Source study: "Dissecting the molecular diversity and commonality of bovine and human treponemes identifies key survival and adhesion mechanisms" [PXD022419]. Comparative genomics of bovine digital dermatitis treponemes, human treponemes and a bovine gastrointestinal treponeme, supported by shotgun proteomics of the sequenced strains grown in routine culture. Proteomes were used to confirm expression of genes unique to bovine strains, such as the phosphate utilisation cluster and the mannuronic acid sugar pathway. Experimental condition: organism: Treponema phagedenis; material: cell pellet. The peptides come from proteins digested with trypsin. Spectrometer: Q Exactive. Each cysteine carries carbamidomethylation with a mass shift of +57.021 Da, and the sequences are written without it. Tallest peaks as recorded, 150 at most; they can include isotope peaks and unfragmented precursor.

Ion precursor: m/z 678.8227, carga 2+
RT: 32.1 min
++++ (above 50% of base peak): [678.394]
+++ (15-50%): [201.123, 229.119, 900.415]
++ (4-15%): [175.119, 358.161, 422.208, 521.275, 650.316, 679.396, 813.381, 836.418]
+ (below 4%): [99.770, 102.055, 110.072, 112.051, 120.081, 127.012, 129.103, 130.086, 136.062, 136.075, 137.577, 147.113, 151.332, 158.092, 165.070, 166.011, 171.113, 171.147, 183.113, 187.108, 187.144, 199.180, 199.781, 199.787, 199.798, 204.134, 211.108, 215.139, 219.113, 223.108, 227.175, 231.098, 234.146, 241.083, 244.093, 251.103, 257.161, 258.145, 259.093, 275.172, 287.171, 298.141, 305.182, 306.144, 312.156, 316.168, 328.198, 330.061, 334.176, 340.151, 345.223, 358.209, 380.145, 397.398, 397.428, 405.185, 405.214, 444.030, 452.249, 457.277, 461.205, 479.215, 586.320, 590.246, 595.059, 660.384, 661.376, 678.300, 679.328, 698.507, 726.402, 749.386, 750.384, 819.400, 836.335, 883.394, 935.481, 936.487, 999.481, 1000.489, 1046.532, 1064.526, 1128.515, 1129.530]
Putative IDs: {"VEEVSYEVM[Oxidation]QK": "almost certain"}
Modified residues: oxidation on M9
Calculated mass: 1355.6279 Da
Precursor error: +2.2 ppm
Measured neutral mass: 1355.631 Da
Interpreted peaks:
- immonium E, 102.055
- y1-H2O, 129.103
- y1-NH3, 130.086
- immonium Y, 136.075
- y1, 147.113
- internal-VS, 187.108
- a2, 201.123
- b2-H2O, 211.108
- internal-SY-CO, 223.108
- b2, 229.119
- internal-EE-CO, 231.098
- internal-EE-H2O, 241.083
- internal-SY, 251.103
- y2-H2O, 257.161
- y2-NH3, 258.145
- internal-EE, 259.093
- y2, 275.172
- b3-H2O, 340.151
- b3, 358.161
- y3-CH4SO, 358.209
- internal-SYE, 380.145
- y3-NH3, 405.185
- y3, 422.208
- y4-CH4SO, 457.277
- internal-EVSY, 479.215
- y4, 521.275
- y5-CH4SO, 586.320
- y5, 650.316
- y6-CH4SO, 749.386
- y6-CH4SO 13C, 750.384
- y6, 813.381
- y7-CH4SO, 836.418
- y7-NH3, 883.394
- y7, 900.415
- y8-CH4SO, 935.481
- y8-CH4SO 13C, 936.487
- y8, 999.481
- y8 13C, 1000.489
- y9-CH4SO, 1064.526
- y9, 1128.515